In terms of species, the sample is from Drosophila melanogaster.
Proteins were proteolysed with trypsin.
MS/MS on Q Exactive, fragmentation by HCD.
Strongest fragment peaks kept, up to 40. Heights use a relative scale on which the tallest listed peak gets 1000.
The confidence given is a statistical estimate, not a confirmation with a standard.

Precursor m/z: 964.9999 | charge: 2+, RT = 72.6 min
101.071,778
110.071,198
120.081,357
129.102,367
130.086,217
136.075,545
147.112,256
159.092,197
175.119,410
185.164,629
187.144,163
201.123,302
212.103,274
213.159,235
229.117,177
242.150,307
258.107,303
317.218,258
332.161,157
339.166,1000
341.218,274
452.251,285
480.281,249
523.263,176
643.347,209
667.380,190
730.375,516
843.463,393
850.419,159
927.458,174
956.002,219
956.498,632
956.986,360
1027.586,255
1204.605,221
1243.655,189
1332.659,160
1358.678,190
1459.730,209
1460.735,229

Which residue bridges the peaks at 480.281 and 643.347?
The gap is 163.066, which matches tyrosine (Y), residue mass 163.063.

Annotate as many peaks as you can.
147.112 is y1+; 317.218 is y3+; 480.281 is y4+; 643.347 is y5+; 730.375 is y6+; 843.463 is y7+; 1027.586 is y9+; 1243.655 is y11+; 1358.678 is y12+; 1459.730 is y13+; 213.159 is b2+; 341.218 is b3+; 129.102 is y1-H2O+; 130.086 is y1-NH3+; 452.251 is b4-H2O+; 185.164 is a2+; 201.123 is internal LS; 242.150 is internal IQ; 258.107 is internal QE; 101.071 is Q immonium; 136.075 is Y immonium; 1460.735 is y13+ isotope

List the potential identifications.
VIQETDSEALLSYYGLK (prob. 99%)

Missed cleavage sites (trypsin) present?
Zero.

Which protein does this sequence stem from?
Tripeptidyl-peptidase 2 (TppII, Q9V6K1), residues 1290 to 1306.

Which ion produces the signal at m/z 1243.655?
mz=1243.655; ion=y11+; description=the last 11 residues (SEALLSYYGLK), charge 1+

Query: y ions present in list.
y1, y3, y4, y5, y6, y7, y9, y11, y12 and y13.